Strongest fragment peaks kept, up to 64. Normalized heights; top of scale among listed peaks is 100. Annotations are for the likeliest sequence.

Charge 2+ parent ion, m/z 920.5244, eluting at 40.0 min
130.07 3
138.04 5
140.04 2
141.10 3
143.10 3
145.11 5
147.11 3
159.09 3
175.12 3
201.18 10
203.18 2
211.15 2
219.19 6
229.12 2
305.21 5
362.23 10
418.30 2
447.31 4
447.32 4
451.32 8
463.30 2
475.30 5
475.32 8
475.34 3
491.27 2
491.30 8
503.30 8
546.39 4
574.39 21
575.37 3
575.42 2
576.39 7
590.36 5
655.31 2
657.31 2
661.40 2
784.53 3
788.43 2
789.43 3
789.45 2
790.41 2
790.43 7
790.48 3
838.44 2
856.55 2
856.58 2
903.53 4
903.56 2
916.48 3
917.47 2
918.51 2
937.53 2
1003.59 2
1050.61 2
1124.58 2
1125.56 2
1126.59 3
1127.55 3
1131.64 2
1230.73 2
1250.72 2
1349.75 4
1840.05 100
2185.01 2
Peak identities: [(159.09, "immonium W"), (305.21, "intact tag"), (451.32, "y1"), (463.30, "a1"), (491.30, "b1"), (590.36, "b2"), (661.40, "b3"), (790.43, "b4"), (838.44, "y4"), (903.53, "b5"), (937.53, "y5"), (1050.61, "y6"), (1131.64, "b7"), (1349.75, "y9"), (1840.05, "precursor")]
Proposed peptide: [iTRAQ8plex]-WVAEIVEEEK[iTRAQ8plex]
Confidence in the match: 99%
Bond coverage: 8 of 9 | Residues whose order the peaks leave open: none

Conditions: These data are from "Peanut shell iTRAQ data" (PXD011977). Species: Arachis hypogaea. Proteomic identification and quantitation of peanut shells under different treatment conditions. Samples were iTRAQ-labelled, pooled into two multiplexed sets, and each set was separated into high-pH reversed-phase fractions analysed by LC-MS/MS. The sample: run type: fraction series; material: shell; extract: high-pH reversed-phase peptide fraction; itraq channels: mixed treatment conditions. Enzyme used for proteolysis: trypsin. Run on TripleTOF 5600.